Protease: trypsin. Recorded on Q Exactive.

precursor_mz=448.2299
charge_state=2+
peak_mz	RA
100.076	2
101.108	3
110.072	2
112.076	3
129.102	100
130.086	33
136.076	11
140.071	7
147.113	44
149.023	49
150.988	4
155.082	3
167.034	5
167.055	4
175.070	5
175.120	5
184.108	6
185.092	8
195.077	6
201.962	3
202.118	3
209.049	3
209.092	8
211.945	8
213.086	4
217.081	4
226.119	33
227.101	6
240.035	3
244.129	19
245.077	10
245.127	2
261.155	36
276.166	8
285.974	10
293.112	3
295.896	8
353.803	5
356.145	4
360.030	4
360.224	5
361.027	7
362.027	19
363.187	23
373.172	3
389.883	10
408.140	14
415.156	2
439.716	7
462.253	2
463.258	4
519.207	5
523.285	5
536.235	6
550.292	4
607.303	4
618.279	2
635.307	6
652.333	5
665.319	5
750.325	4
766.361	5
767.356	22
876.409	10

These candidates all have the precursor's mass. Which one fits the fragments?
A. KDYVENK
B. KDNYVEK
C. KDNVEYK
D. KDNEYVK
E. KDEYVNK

Answer E: KDEYVNK.

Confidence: 99%
Interpreted peaks: a1 (101.11) | y1-H2O (129.10) | y1-NH3 (130.09) | Imm-Y (136.08) | y1 (147.11) | b2-H2O (226.12) | b2-NH3 (227.10) | b2 (244.13) | y2 (261.16) | b3-NH3 (356.15) | y3 (360.22) | b3 (373.17) | int. DEY (408.14) | precursor-NH3 2+ (439.72) | b4-NH3 (519.21) | y4 (523.29) | b4 (536.24) | b5-NH3 (618.28) | b5 (635.31) | y5 (652.33) | y6-NH3 (750.33) | y6 (767.36)